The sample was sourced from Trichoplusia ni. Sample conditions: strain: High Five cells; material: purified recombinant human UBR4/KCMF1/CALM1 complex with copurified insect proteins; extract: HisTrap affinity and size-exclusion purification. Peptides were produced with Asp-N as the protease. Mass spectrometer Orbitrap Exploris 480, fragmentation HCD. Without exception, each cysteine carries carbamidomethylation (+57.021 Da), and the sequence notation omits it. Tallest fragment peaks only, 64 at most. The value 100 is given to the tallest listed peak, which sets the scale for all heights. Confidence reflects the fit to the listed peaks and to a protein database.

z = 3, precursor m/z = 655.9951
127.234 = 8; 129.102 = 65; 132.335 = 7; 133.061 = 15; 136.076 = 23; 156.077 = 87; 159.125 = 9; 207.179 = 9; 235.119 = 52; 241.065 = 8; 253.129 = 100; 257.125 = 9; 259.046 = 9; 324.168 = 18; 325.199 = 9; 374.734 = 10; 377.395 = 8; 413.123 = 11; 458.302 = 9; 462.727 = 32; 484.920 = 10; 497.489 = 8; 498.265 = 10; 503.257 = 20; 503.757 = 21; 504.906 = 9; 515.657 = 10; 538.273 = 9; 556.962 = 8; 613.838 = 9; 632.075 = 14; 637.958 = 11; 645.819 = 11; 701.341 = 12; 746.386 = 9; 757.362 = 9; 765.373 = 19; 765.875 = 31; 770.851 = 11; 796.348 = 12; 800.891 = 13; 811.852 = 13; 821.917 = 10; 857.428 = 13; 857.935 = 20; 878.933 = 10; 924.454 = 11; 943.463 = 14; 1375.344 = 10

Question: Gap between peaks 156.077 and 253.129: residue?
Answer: The spacing of 97.052 matches proline (P), whose residue mass is 97.053.

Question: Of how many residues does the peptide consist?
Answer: Its length is 17 residues.

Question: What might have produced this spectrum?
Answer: DCHGRGLKVSYQQIAPH (confident)

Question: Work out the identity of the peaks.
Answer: 156.077: y1+, 253.129: y2+, 324.168: y3+, 943.463: y8+, 413.123: b3+, 796.348: b7+, 924.454: b8+, 462.727: b8++, 701.341: b12++, 765.373: b13++, 821.917: b14++, 857.428: b15++, 235.119: y2-H2O+, 503.257: b9-H2O++, 503.757: b9-NH3++, 257.125: QQ internal, 136.076: Imm-Y, 765.875: b13++ iso1, 857.935: b15++ iso1